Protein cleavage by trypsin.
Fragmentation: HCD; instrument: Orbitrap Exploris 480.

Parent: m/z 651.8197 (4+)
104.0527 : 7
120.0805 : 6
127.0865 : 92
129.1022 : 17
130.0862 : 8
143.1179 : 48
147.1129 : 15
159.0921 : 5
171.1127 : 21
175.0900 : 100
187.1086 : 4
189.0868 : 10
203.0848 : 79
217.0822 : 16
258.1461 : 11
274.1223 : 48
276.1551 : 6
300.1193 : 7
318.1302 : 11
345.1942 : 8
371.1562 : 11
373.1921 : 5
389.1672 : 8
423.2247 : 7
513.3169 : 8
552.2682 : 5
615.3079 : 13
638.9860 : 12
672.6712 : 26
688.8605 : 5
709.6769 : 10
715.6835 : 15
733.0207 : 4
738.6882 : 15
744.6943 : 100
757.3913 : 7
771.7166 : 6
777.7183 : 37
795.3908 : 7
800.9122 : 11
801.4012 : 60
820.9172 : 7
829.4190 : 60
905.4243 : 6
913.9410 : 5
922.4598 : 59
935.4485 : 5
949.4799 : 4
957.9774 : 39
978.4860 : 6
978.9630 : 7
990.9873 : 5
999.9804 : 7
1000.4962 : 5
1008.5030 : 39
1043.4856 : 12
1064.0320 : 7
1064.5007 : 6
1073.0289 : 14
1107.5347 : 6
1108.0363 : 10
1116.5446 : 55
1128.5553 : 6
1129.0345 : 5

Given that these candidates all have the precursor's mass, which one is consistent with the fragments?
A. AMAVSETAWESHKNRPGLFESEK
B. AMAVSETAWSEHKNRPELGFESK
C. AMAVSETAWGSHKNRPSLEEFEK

Answer: C
The b and y ion matches total 18 for A, 17 for B and 24 for C.

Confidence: 0.99
Fragment annotation:
147.11 → y1
276.16 → y2
423.22 → y3
552.27 → y4
978.49 → y8
688.86 → y11++
757.39 → y12++
800.91 → y13++
829.42 → y14++
922.46 → y15++
615.31 → y15+++
957.98 → y16++
638.99 → y16+++
1008.50 → y17++
672.67 → y17+++
1073.03 → y18++
715.68 → y18+++
1116.54 → y19++
744.69 → y19+++
777.72 → y20+++
801.40 → y21+++
203.08 → b2
274.12 → b3
373.19 → b4
129.10 → y1-H2O
130.09 → y1-NH3
258.15 → y2-H2O
913.94 → y15-NH3++
999.98 → y17-NH3++
1064.50 → y18-NH3++
1107.53 → y19-H2O++
1108.04 → y19-NH3++
175.09 → a2
345.19 → a4
143.12 → int. AV-CO
171.11 → int. AV
187.11 → int. VS
189.09 → int. SE-CO
217.08 → int. SE
300.12 → int. SET-H2O
318.13 → int. SET
389.17 → int. SETA
104.05 → Imm-M
120.08 → Imm-F
159.09 → Imm-W